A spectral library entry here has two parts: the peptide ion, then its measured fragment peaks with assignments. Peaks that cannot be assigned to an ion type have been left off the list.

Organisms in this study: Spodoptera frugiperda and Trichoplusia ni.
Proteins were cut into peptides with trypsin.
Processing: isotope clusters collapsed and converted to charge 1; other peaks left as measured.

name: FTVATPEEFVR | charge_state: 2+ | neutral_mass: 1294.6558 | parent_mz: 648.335
#m/z|Height|annotation
120.081|100|immonium F
158.092|6|y1-NH3+
175.119|49|y1+
221.129|33|a2+
231.113|51|b2-H2O+
249.124|27|b2+
330.182|24|b3-H2O+
376.184|7|EFV internal
421.255|10|y3+
502.268|18|b5-H2O+
520.278|7|b5+
679.346|7|y5+
776.394|92|y6+
877.443|30|y7+
930.470|15|y8-H2O+
948.479|56|y8+
1047.547|29|y9+
Chance of being right: 0.99